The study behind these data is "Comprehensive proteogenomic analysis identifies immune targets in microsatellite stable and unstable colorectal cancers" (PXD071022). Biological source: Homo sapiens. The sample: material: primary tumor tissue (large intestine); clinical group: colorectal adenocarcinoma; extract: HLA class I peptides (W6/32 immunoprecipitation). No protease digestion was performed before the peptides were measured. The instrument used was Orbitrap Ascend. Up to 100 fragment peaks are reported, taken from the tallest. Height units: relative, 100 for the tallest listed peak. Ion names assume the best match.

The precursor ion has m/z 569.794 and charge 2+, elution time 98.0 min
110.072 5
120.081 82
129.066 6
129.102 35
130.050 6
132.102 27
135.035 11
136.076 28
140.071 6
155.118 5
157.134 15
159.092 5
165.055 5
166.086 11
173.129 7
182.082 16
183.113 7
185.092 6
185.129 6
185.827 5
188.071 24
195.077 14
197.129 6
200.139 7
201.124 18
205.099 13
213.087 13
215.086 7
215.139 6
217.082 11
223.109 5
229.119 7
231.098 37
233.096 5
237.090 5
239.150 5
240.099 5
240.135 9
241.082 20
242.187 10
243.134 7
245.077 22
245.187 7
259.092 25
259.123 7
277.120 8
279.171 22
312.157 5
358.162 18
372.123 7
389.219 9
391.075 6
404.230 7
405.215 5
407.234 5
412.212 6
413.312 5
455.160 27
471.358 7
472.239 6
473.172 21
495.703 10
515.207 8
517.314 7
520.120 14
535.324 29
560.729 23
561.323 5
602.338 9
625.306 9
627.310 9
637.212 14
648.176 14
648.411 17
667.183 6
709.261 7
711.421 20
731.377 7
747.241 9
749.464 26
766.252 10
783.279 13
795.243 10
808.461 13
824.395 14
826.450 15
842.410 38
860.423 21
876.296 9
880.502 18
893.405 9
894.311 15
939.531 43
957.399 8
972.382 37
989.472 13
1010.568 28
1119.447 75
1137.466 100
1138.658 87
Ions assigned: 120.081: Imm-F, 132.102: y1, 231.098: a2, 241.082: b2-18, 259.092: b2, 279.171: y2, 372.123: b3-18, 389.219: y3-18, 404.230: KQF internal, 407.234: y3, 473.172: b4-18, 517.314: y4-18, 535.324: y4, 648.411: y5, 749.464: y6, 842.410: b7-18, 860.423: b7, 880.502: y7, 989.472: b8-18
Best match: EEMTLKQFL [99%]
Molecular formula: C51H83N11O16S; Monoisotopic mass: 1137.5740 Da; Share of listed intensity explained: 27%; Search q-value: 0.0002; Source protein: Ubiquitin-like modifier-activating enzyme 1 (UBA1, P22314); Residues: 968-976; Organism: Homo sapiens; Residues the ladder does not order: none